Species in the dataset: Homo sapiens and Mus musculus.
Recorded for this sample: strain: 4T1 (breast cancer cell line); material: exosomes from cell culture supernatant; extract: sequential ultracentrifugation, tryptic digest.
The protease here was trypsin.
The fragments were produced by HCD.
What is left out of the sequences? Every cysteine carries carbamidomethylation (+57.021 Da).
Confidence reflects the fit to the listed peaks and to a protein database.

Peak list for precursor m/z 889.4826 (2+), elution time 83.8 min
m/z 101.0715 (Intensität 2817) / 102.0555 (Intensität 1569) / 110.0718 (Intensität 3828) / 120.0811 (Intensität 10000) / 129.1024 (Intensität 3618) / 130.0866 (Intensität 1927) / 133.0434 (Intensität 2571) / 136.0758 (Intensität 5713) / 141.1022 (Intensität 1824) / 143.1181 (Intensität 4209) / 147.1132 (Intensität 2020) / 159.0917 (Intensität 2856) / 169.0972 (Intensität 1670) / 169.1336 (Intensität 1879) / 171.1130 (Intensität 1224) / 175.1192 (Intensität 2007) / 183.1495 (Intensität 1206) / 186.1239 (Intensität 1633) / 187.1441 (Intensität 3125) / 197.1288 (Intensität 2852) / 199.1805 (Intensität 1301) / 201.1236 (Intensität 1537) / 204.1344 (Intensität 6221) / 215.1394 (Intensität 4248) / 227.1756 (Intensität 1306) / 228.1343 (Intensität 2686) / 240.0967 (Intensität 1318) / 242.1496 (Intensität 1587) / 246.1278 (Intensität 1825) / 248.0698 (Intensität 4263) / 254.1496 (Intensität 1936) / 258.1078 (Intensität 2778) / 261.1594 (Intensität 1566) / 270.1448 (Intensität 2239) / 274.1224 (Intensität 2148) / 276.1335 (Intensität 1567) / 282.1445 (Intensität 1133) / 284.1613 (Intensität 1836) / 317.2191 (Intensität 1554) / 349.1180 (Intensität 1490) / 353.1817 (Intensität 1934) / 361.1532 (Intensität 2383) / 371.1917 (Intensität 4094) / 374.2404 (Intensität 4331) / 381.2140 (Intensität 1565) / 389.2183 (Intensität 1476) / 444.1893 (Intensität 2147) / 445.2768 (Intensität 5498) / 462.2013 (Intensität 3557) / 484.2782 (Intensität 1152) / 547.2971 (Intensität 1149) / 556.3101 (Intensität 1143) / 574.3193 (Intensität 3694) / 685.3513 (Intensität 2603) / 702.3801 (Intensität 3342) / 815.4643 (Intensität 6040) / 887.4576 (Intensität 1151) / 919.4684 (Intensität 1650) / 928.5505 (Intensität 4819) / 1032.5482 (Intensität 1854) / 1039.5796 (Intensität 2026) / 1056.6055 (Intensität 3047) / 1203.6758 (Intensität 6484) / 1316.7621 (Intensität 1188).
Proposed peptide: unassigned
Observed mass: 1776.951 Da